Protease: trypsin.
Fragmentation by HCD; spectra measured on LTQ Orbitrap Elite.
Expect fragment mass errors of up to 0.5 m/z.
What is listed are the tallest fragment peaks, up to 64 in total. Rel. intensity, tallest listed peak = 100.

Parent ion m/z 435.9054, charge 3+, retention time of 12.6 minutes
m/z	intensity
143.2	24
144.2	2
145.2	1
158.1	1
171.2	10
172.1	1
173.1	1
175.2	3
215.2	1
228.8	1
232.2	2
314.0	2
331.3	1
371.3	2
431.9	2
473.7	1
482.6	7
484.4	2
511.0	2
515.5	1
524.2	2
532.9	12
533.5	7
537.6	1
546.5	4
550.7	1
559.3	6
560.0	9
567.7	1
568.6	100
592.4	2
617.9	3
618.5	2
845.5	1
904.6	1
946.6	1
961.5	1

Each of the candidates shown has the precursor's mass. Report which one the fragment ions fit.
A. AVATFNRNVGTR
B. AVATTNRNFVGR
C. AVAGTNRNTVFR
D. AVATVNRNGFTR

Option B, AVATTNRNFVGR. Matched b and y fragment ions: 9 for A, 11 for B, 5 for C and 7 for D.

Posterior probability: 99%
Labelled peaks:
* 143.2 = a2
* 171.2 = b2
* 175.2 = y1
* 482.6 = y8++
* 532.9 = y9++
* 559.3 = y10-H2O++
* 568.6 = y10++
* 617.9 = y11++